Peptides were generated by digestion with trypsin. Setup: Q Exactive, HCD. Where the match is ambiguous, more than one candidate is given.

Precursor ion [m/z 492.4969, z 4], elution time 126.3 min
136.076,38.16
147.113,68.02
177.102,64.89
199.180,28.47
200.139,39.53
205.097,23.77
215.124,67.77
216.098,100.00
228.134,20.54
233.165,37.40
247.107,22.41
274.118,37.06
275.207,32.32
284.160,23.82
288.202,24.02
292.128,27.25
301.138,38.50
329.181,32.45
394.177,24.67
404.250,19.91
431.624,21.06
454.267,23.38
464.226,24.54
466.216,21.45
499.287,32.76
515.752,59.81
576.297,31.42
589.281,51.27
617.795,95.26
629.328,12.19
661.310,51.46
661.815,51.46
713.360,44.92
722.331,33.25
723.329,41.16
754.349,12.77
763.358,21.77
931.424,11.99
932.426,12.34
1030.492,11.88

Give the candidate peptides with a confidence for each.
* TNILGFSGFVW[Dioxidation]HGDEKK (good)

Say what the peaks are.
  147.113 y1
  177.102 GF-CO internal
  200.139 NI-CO internal
  205.097 GF internal
  216.098 b2
  228.134 NI internal
  274.118 GFS-H2O internal
  275.207 y2
  292.128 GFS internal
  329.181 b3
  404.250 y3
  466.216 y7^2
  499.287 b5
  515.752 y8^2
  576.297 y5
  589.281 y9^2
  617.795 y10^2
  629.328 b6-NH3
  661.310 y11^2
  661.815 y11^2 13C
  713.360 y6
  754.349 y13-H2O^2
  763.358 y13^2
  931.424 y7
  932.426 y7 13C
  1030.492 y8

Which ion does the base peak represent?
You are looking at b2 at m/z 216.098, which corresponds to the first 2 residues (TN), charge 1+.

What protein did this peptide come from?
DEK domain-containing chromatin-associated protein 3 (DEK3, Q9SUA1), residues 390 to 406; number of other genes with the same peptide: 4.